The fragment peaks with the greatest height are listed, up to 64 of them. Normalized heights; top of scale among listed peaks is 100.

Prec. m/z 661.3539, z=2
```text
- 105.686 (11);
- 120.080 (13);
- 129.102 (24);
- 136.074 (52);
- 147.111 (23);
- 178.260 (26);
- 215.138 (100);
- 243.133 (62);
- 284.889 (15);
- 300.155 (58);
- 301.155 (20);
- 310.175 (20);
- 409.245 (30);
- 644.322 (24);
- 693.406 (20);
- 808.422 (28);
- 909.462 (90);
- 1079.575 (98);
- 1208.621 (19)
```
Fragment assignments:
147.111 y1 +K
310.175 y2 +Y
409.245 y3 +V
693.406 y6 +NAV
808.422 y7 +D
909.462 y8 +T
1079.575 y10 +GL
1208.621 y11 +E
243.133 b2 +IE
300.155 b3 +G
129.102 y1-H2O
215.138 a2
136.074 Y immonium
Candidate: IEGLTDNAVVYK
P(correct): 99%
PTMs: none
Elemental formula: C59H96N14O20
Error: +0.5 ppm
Matched intensity: 85%
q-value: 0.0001
Observed mass: 1320.693 Da
Order not shown by the fragments: N7-V9

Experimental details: Sample details: organism: Saccharomyces cerevisiae. Proteins were cut into peptides with trypsin. Peptides were fragmented with HCD.